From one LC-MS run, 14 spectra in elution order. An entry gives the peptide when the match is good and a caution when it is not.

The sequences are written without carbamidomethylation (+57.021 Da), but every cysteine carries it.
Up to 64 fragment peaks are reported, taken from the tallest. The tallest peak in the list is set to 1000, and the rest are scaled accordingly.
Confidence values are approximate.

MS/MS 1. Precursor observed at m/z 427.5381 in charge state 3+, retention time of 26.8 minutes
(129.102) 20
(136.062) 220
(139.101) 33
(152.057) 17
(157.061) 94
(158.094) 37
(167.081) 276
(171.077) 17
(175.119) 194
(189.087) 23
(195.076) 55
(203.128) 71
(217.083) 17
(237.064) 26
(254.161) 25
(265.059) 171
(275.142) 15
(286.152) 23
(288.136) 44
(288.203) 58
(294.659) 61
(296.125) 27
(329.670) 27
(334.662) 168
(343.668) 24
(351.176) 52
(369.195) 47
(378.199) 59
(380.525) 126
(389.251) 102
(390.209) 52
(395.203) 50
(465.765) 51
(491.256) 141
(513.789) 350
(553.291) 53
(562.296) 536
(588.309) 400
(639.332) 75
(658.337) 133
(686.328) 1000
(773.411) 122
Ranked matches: {"SS[+79.9663]PRPEGTTLR": "highly likely, 85%", "S[+79.9663]SPRPEGTTLR": "less likely, 10%"}
Too few site-determining ions to place the modification firmly.
Matched intensity: 19%
Bonds covered: 5 of 10
Residues the ladder does not order: S1-S2, P3-R4, P5-T8
Peak labels (first sequence): b2-H3PO4 (157.061); y1-NH3 (158.094); y1 (175.119); y2 (288.203); y3 (389.251); y9^2+ (513.789); y7 (773.411)

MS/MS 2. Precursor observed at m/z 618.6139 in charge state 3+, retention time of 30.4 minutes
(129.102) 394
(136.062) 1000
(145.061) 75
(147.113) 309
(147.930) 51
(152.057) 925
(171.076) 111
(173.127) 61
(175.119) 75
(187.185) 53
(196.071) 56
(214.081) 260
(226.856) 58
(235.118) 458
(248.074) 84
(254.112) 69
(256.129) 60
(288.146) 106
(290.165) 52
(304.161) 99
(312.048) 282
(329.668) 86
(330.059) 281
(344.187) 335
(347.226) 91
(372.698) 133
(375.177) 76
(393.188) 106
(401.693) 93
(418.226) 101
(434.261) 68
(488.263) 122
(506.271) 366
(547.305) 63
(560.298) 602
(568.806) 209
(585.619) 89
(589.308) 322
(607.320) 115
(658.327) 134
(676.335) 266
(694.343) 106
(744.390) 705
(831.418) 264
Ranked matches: {"HPASLTSSGSSGS[+79.9663]PSSSIK": "highly likely, 95%"}
Matched intensity: 49%
Bonds covered: 8 of 18
Residues the ladder does not order: H1-P2, A3-S4, S8-S15, S17-I18
Peak labels: y1-H2O (129.102); internal SG (145.061); y1 (147.113); b2 (235.118); internal PAS (256.129); b3-H2O (288.146); b6^2+ (304.161); y7-H3PO4^2+ (344.187); y3 (347.226); y8-H3PO4^2+ (372.698); b4-H2O (375.177); b4 (393.188); y4 (434.261); b5-H2O (488.263); b5 (506.271); b6-H2O (589.308); b6 (607.320); b7-H2O (676.335); b7 (694.343); y8-H3PO4 (744.390); y9-H3PO4 (831.418)

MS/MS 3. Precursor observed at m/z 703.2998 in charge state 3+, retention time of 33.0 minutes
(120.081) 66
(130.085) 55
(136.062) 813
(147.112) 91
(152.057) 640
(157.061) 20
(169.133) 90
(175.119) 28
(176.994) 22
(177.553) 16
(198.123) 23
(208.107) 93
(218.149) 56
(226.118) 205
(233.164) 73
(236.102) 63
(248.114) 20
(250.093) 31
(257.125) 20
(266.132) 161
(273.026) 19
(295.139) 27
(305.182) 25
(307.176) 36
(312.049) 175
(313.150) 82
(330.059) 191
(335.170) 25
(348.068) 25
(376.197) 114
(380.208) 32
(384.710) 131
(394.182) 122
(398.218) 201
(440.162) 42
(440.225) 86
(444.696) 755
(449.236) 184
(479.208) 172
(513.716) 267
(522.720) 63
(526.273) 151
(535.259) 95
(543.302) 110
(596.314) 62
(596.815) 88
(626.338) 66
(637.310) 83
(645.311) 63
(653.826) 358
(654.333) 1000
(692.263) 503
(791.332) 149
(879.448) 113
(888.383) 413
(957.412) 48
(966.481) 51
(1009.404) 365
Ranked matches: {"FIHQQPQSSS[+79.9663]PVY[+79.9663]GSSAK": "highly likely, 95%"}
Matched intensity: 55%
Bonds covered: 13 of 17
Residues the ladder does not order: F1-H3, S9-S10, G14-S15
Peak labels: Imm-F (120.081); y1-NH3 (130.085); y1 (147.112); internal QP-CO (198.123); y2 (218.149); internal QP (226.118); a2 (233.164); internal QQ (257.125); internal PQS-H2O (295.139); y3 (305.182); internal PQS (313.150); b6^2+ (376.197); b3-H2O (380.208); internal HQQ (394.182); b3 (398.218); b7^2+ (440.225); y8^2+ (444.696); y5 (449.236); y9-H3PO4^2+ (479.208); y10-H3PO4^2+ (522.720); b4 (526.273); a5 (626.338); b5-NH3 (637.310); b5 (654.333); y6 (692.263); y7 (791.332); b7 (879.448); y8 (888.383); y9-H3PO4 (957.412); b8 (966.481)

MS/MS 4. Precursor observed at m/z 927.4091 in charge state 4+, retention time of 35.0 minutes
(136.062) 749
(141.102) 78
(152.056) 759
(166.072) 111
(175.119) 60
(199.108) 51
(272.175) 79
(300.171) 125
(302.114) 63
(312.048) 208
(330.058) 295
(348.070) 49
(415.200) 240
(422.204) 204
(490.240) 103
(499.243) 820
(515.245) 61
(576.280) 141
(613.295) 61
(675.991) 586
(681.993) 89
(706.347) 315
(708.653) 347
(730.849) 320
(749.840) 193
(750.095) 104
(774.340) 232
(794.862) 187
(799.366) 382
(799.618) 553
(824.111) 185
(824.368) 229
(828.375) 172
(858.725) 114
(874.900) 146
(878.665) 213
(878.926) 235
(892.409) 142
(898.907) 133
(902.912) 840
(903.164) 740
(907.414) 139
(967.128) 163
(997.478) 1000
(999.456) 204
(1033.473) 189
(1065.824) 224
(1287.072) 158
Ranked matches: {"IWDPTPSHT[+79.9663]PAGAATPGRGDT[+79.9663]PGHATPGHGGATSSAR": "less likely, 15%", "IWDPTPSHT[+79.9663]PAGAATPGRGDTPGHAT[+79.9663]PGHGGATSSAR": "less likely, 15%", "IWDPTPSHT[+79.9663]PAGAAT[+79.9663]PGRGDTPGHATPGHGGATSSAR": "less likely, 10%", "IWDPTPSHTPAGAAT[+79.9663]PGRGDT[+79.9663]PGHATPGHGGATSSAR": "less likely, 10%"}
Too few site-determining ions to place the modification firmly.
Peak labels (first sequence): y1 (175.119); a2 (272.175); b2 (300.171); b3 (415.200); y9^2+ (422.204); y11-H2O^2+ (490.240); y11^2+ (499.243); y13-H2O^2+ (576.280); b5 (613.295); y8 (706.347); y22^3+ (708.653); y16^2+ (730.849); precursor-H3PO4^4+ (902.912); precursor-H3PO4^4+ iso1 (903.164); y11 (997.478); b20^2+ (1033.473)

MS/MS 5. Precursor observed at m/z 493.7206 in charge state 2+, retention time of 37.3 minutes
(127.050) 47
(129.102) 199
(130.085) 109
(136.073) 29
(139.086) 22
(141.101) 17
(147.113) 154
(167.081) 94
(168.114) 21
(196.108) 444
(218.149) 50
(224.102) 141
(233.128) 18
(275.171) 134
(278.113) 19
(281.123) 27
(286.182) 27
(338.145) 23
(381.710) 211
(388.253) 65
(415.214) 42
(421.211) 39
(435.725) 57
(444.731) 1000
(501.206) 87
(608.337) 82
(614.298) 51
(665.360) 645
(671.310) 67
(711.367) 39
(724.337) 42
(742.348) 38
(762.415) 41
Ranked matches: {"GS[+79.9663]PGGYLGAK": "almost certain, 99%"}
Matched intensity: 78%
Bonds covered: 7 of 9
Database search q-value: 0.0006
Residues the ladder does not order: G1-S2, G5-Y6
Peak labels: b2-H3PO4 (127.050); y1-H2O (129.102); y1-NH3 (130.085); Imm-Y (136.073); y1 (147.113); y2 (218.149); b3-H3PO4 (224.102); y3 (275.171); internal GGY (278.113); b4-H3PO4 (281.123); b5-H3PO4 (338.145); y8^2+ (381.710); y4 (388.253); precursor-H3PO4^2+ (444.731); b6-H3PO4 (501.206); y6 (608.337); y7 (665.360); b8-H3PO4 (671.310); b9-H3PO4 (742.348); y8 (762.415)

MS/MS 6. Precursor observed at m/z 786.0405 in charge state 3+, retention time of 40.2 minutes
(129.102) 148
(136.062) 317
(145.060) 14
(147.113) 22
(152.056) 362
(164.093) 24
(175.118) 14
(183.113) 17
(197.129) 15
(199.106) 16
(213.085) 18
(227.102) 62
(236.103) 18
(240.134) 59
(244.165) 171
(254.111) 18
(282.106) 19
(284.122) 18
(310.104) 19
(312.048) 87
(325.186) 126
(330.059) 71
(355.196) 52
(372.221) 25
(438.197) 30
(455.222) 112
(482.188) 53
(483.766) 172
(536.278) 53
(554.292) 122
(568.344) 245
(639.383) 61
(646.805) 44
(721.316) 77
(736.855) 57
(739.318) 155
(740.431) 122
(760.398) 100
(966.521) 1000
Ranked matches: {"GSIS[+79.9663]PDAEPNDKVPETAPVQPK": "highly likely, 85%"}
Matched intensity: 70%
Bonds covered: 9 of 21
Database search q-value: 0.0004
Residues the ladder does not order: G1-S2, I3-E8, P9-V13, P14-E15, P18-V19
Peak labels: y1-H2O (129.102); b2 (145.060); y1 (147.113); internal VP (197.129); internal EP-CO (199.106); internal PD (213.085); internal EP (227.102); b3-H2O (240.134); y2 (244.165); internal PDA (284.122); internal PVQ (325.186); y3-NH3 (355.196); y3 (372.221); internal PNDK (455.222); y9^2+ (483.766); internal PNDKV (554.292); y5 (568.344); y6 (639.383); b13-H3PO4^2+ (646.805); b8-H3PO4 (739.318); y7 (740.431); y14^2+ (760.398); y9 (966.521)

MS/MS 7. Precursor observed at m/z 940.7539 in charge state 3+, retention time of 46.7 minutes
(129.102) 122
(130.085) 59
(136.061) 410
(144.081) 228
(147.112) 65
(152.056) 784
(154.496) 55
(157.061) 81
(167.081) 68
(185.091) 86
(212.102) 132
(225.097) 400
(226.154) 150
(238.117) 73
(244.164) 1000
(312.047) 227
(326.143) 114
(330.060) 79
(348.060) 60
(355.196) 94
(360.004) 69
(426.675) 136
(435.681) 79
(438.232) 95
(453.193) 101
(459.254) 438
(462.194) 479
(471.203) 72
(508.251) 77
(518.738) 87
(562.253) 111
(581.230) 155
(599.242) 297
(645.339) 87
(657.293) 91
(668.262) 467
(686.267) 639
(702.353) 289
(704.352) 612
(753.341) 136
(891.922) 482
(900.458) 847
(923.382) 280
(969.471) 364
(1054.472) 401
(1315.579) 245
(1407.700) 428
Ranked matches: {"SHSESASPSALSSSPNNLS[+79.9663]PTGWSQPK": "almost certain, 99%"}
Matched intensity: 76%
Bonds covered: 13 of 26
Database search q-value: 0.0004
Residues the ladder does not order: S1-H2, S3-A6, P8-S9, P15-S19, P20-T21, S24-Q25
Peak labels: y1-H2O (129.102); y1-NH3 (130.085); y1 (147.112); internal SP-H2O (167.081); internal SP (185.091); internal PN (212.102); b2 (225.097); y2-H2O (226.154); y2 (244.164); internal PNN (326.143); y3-NH3 (355.196); b9-H2O^2+ (426.675); b9^2+ (435.681); y4 (459.254); b10-H2O^2+ (462.194); b10^2+ (471.203); b11-H2O^2+ (518.738); b12-H2O^2+ (562.253); b6-H2O (581.230); b6 (599.242); y5 (645.339); internal PTGWSQ (657.293); b7-H2O (668.262); b7 (686.267); y6 (702.353); y13-H3PO4^2+ (704.352); y13^2+ (753.341); y8 (900.458); b10-H2O (923.382); y9-H3PO4 (969.471); b11 (1054.472); b14 (1315.579); y13-H3PO4 (1407.700)

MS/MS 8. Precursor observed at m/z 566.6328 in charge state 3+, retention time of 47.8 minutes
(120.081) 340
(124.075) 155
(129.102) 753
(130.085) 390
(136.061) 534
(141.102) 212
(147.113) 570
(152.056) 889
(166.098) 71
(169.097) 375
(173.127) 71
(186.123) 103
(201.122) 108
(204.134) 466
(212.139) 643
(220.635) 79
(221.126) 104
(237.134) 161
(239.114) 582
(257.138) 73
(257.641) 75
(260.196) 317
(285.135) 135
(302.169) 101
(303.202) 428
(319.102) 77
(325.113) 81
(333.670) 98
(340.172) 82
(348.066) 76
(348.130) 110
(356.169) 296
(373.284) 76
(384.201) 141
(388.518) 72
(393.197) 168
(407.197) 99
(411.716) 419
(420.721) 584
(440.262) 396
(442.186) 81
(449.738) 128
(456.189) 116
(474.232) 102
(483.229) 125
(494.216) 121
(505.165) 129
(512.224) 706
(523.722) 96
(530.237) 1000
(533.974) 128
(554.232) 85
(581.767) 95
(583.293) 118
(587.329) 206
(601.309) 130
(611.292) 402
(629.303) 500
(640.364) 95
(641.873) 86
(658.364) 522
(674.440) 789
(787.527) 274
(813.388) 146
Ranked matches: {"NKRDST[+79.9663]EITSILLK": "highly likely, 85%", "NKRDS[+79.9663]TEITSILLK": "less likely, 15%"}
Too few site-determining ions to place the modification firmly.
Matched intensity: 24%
Bonds covered: 7 of 13
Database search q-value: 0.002
Residues the ladder does not order: N1-D4, T6-E7, T9-I11
Peak labels (first sequence): y1-H2O (129.102); y1-NH3 (130.085); y1 (147.113); b4^2+ (257.641); y2 (260.196); y3 (373.284); b7-H3PO4^2+ (407.197); b7^2+ (456.189); precursor-H3PO4^3+ (533.974); b5-H2O (583.293); b5 (601.309); y6 (674.440); y7 (787.527); b7-H3PO4 (813.388)

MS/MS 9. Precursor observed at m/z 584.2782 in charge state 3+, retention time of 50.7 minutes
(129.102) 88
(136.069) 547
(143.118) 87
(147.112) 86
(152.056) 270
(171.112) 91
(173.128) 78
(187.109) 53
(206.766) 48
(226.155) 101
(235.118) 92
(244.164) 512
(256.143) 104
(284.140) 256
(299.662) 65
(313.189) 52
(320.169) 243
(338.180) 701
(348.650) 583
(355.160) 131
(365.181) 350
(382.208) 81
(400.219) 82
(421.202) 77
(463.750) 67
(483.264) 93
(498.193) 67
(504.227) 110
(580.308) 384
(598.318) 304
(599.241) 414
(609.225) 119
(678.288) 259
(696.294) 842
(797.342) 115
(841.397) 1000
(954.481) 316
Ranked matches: {"SLHPWYGITPTSS[+79.9663]PK": "highly likely, 90%", "SLHPWYGITPTS[+79.9663]SPK": "less likely, 5%"}
Too few site-determining ions to place the modification firmly.
Matched intensity: 75%
Bonds covered: 8 of 14
Residues the ladder does not order: S1-H3, P4-G7, S12-S13
Peak labels (first sequence): y1-H2O (129.102); internal GI-CO (143.118); y1 (147.112); internal GI (171.112); a2 (173.128); y2-H2O (226.155); internal HP (235.118); y2 (244.164); internal PW-CO (256.143); internal PW (284.140); y6-H3PO4^2+ (299.662); y3-H3PO4 (313.189); b3-H2O (320.169); b3 (338.180); y6^2+ (348.650); y4-H3PO4 (400.219); b7^2+ (421.202); y4 (498.193); y6-H3PO4 (598.318); y5 (599.241); y6-H2O (678.288); y6 (696.294); y7 (797.342); b7 (841.397); b8 (954.481)

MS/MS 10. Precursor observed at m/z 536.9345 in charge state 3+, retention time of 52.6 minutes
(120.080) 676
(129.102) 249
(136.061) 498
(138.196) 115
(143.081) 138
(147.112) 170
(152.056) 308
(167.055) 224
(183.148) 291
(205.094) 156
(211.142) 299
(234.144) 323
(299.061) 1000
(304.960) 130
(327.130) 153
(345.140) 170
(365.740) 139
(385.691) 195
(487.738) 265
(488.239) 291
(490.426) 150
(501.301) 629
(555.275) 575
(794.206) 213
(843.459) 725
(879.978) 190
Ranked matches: {"AASDPLLSSVS[+79.9663]PAVSK": "more likely than not, 65%", "AASDPLLSS[+79.9663]VSPAVSK": "less likely, 15%", "AASDPLLS[+79.9663]SVSPAVSK": "less likely, 5%"}
Too few site-determining ions to place the modification firmly.
Peak labels (first sequence): y1-H2O (129.102); b2 (143.081); y1 (147.112); y2 (234.144); b4-H2O (327.130); b4 (345.140); y5 (501.301); b6 (555.275); y9-H3PO4 (843.459)

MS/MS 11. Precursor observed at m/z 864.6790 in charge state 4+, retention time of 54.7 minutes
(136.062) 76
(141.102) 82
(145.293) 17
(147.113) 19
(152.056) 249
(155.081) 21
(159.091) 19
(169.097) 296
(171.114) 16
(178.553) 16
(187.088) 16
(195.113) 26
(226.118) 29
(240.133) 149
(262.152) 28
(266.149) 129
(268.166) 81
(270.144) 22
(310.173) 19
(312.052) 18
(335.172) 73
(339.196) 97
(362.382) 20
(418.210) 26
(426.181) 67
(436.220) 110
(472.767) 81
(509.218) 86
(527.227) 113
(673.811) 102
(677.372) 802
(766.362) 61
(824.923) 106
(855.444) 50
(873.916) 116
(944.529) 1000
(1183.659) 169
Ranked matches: {"GAPS[+79.9663]PGVLGPHASEPQLAPPACTPAAPAVPGPPGPR": "about even, 45%", "GAPSPGVLGPHAS[+79.9663]EPQLAPPACTPAAPAVPGPPGPR": "less likely, 15%"}
Too few site-determining ions to place the modification firmly.
Peak labels (first sequence): internal AP-CO (141.102); internal PG (155.081); internal AP (169.097); internal LG (171.114); internal PP (195.113); b3 (226.118); internal PAA (240.133); y5^2+ (262.152); internal APP (266.149); internal LGP (268.166); internal TPA (270.144); internal PPAC (426.181); y10^2+ (472.767); internal PPACT (527.227); y7 (677.372); b18-H3PO4^2+ (824.923); y18^2+ (855.444); b18^2+ (873.916); y10 (944.529); y13 (1183.659)

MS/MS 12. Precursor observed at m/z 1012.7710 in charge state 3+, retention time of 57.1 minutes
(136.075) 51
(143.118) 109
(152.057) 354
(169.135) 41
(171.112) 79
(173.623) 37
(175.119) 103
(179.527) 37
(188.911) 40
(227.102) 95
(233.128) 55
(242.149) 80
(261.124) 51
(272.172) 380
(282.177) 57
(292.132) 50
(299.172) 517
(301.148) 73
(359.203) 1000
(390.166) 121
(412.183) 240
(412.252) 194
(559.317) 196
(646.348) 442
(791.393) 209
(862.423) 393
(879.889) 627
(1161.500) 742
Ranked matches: {"GIQLYDTPYEPEGQSVDS[+79.9663]DSESTVSPR": "highly likely, 90%"}
Matched intensity: 89%
Bonds covered: 10 of 26
Residues the ladder does not order: G1-I2, Y5-T7, P8-D19, S20-E21, T23-V24
Peak labels: Imm-Y (136.075); a2 (143.118); b2 (171.112); y1 (175.119); internal EP (227.102); internal PY-CO (233.128); internal IQ (242.149); internal PY (261.124); y2 (272.172); b3 (299.172); y3 (359.203); internal PYE (390.166); internal PEGQ (412.183); b4 (412.252); y5 (559.317); y6 (646.348); b7 (791.393); y8 (862.423); y17-H3PO4^2+ (879.889); y11-H3PO4 (1161.500)

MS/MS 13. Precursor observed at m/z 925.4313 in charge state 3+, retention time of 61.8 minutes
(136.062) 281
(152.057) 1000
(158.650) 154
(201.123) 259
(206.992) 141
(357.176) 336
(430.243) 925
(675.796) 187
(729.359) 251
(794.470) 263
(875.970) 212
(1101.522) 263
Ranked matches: {"DLQYITVS[+79.9663]KEELSSGDSLSPDPWK": "less likely, 15%", "DLQYITVSKEELS[+79.9663]SGDSLSPDPWK": "less likely, 10%", "DLQYIT[+79.9663]VSKEELSSGDSLSPDPWK": "less likely, 10%", "DLQYITVSKEELSS[+79.9663]GDSLSPDPWK": "less likely, 10%"}
Too few site-determining ions to place the modification firmly.
Peak labels (first sequence): a2 (201.123); b3 (357.176); y3 (430.243); y6 (729.359); y10 (1101.522)

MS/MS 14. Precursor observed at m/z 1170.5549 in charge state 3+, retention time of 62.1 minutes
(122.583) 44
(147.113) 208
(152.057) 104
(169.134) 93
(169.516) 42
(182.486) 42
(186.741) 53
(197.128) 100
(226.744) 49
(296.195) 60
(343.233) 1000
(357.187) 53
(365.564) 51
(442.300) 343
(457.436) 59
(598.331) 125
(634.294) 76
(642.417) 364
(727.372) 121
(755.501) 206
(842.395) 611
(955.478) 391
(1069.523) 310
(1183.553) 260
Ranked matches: {"RAEQIEDINNTGTESASEEGDDS[+79.9663]LLITVVPVK": "less likely, 30%", "RAEQIEDINNTGTESAS[+79.9663]EEGDDSLLITVVPVK": "less likely, 20%", "RAEQIEDINNTGTES[+79.9663]ASEEGDDSLLITVVPVK": "less likely, 20%", "RAEQIEDINNTGT[+79.9663]ESASEEGDDSLLITVVPVK": "less likely, 10%"}
Too few site-determining ions to place the modification firmly.
Peak labels (first sequence): y1 (147.113); internal VP-CO (169.134); internal VP (197.128); internal VVP (296.195); y3 (343.233); b3 (357.187); y4 (442.300); b5 (598.331); b11-NH3^2+ (634.294); y6 (642.417); b6 (727.372); y7 (755.501); b7 (842.395); b8 (955.478); b9 (1069.523)

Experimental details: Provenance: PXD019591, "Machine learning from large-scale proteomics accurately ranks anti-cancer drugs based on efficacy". The analysed material came from Homo sapiens. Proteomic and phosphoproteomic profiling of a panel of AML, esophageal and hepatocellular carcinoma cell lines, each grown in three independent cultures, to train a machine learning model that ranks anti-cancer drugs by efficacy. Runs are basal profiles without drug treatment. Protease for the digest: trypsin. Instrument | Q Exactive Plus.